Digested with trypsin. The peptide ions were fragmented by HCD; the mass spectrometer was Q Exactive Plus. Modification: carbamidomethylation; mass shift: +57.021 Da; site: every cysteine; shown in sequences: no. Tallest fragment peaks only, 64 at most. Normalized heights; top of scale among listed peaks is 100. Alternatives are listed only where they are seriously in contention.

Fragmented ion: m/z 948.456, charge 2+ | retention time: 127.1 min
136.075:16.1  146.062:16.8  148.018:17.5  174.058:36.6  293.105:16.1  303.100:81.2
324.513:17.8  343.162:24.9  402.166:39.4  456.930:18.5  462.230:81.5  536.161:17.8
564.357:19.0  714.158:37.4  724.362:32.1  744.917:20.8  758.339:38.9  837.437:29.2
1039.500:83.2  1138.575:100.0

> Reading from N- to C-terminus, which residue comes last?
That is arginine (R).

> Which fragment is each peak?
462.230 [y4] | 724.362 [y6 +YV] | 837.437 [y7 +I] | 1039.500 [y9 +SD] | 1138.575 [y10 +V] | 174.058 [b1 +[+42.0106]-M] | 303.100 [b2 +E] | 402.166 [b3 +V] | 758.339 [b6 +DQI] | 146.062 [a1] | 343.162 [internal VDQ] | 136.075 [imm(Y)]

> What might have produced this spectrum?
[+42.0106]-MEVDQIVSDIYVSEAR (99%)

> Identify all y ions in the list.
y4, y6, y7, y9 and y10.

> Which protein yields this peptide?
Uncharacterized protein (GL50803_0016070, A8BHD5, Giardia intestinalis), residues 1 to 16.

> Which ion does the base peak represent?
At m/z 1138.575 the ion is y10, which denotes the last 10 residues (VSDIYVSEAR), charge 1+.

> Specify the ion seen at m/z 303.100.
Ion: b2. m/z: 303.100. Corresponds to the first 2 residues (ME), charge 1+.